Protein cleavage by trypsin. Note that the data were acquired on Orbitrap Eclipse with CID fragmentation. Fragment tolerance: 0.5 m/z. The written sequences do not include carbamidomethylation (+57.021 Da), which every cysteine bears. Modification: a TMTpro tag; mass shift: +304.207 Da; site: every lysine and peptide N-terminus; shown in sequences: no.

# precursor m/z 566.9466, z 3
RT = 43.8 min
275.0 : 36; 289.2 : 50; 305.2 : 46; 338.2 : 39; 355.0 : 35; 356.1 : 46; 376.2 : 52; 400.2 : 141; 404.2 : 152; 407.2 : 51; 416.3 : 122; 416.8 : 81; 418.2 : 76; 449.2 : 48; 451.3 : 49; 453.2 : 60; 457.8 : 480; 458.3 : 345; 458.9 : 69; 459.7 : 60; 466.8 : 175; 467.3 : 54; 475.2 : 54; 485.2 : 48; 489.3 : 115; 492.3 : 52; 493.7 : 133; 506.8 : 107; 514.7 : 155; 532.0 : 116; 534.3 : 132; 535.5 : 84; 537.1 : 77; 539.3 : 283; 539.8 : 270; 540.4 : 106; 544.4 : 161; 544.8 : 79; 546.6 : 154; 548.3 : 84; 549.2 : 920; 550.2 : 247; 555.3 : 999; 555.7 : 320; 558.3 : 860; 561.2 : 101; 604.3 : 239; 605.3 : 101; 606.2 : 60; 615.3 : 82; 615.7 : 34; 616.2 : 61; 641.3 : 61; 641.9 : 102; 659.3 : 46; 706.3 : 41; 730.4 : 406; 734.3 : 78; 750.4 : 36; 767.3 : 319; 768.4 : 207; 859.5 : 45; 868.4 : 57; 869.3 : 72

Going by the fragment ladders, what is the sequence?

The neutral mass calculated from the precursor m/z 566.9466 and charge 3+ is 1697.818 Da.

The y series is read from the C-terminus and starts from water plus a proton (19.018):
y2 289.2: +270.2 = possibly N + R
y3 418.2: +129.0 = E
y4 489.3: +71.1 = A
y5 604.3: +115.0 = D
y6 767.3: +163.0 = Y
y7 868.4: +101.1 = T
From the last y ion to the intact peptide (MH+): 830.4 = residues not identified by this step

b series, reading in from the N-terminus, initial value a proton (1.007):
b1 376.2: +375.2 = A with the terminal +304.21
b3 544.4: +168.2 = possibly A + P
b4 615.3: +70.9 = A
b5 730.4: +115.1 = D

b 730.4 plus y 868.4 differs from the neutral mass plus two protons by 101.0 = T

So far the sequence reads A[168.2]ADTTYDAE[270.2], with masses in place of the unread parts.

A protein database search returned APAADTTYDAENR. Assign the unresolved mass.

The gap of 168.2 is PA, calculated 168.090.
The gap of 270.2 is NR, calculated 270.144.
Whole peptide: calculated 1697.818 Da, measured 1697.818.

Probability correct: 99%
Fragment ions:
* 289.2 = y2
* 376.2 = b1
* 400.2 = y3-H2O
* 416.3 = b6²⁺
* 418.2 = y3
* 457.8 = b7-H2O²⁺
* 466.8 = b7²⁺
* 485.2 = y8²⁺
* 489.3 = y4
* 539.3 = b8-H2O²⁺
* 544.4 = b3
* 548.3 = b8²⁺
* 561.2 = parent-H2O³⁺
* 604.3 = y5
* 605.3 = y5 M+1
* 615.3 = b4
* 730.4 = b5
* 750.4 = y6-NH3
* 767.3 = y6
* 868.4 = y7